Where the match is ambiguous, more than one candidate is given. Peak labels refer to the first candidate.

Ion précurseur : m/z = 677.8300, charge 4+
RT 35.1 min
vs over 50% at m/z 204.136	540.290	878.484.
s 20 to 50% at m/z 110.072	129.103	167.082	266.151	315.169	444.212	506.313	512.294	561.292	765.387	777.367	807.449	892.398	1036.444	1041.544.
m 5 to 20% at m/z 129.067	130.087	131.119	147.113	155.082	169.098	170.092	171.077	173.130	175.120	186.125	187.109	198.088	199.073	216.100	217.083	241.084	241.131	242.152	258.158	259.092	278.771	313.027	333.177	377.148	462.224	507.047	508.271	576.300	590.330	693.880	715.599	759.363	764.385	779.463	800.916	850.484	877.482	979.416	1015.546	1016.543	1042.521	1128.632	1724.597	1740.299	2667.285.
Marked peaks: b6 at 540.290, b10 at 878.484, y2 at 204.136, y7 at 777.367, y1-H2O at 129.103, y5 at 561.292, y3-H2O at 315.169, b9 at 807.449, a6 at 512.294, imm H at 110.072, y10 at 1036.444, y8 at 892.398, y4-H2O at 444.212, y4 at 462.224, b11++ at 508.271, y1-NH3 at 130.087, y9 at 979.416, internal GP at 155.082, b12 at 1128.632, b11 iso1 at 1016.543, y3 at 333.177, internal EE-H2O at 241.084, b16++ at 800.916, internal SQ at 216.100, internal LQ at 242.152, b2-NH3 at 241.131, internal ES at 217.083, y7-H2O at 759.363, b11 at 1015.546, y2-H2O at 186.125, y1 at 147.113, internal EE at 259.092, y2-NH3 at 187.109, internal SQ-H2O at 198.088, b2 at 258.158, internal GA at 129.067, internal AP at 169.098, internal ES-H2O at 199.073
Potential peptides: {"TRGPGAPGLAHLQESQAGSDTDVEEGK at M+1": "85%"}
Modifications: none
Chemical formula: C111H179N35O44
Calculated monoisotopic mass: 2706.2845 Da
Backbone bonds with an ion: 16 of 26
Protein: Mediator of DNA damage checkpoint protein 1 (MDC1, Q14676)
Residues: 358-384
Measured neutral mass: 2707.291 Da (M+1 peak)
Stretches of unproven order: T1-R2, G3-A6, P7-L9, Q13-Q16, T21-D22

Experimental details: The sample comes from Homo sapiens. Fragmentation | HCD.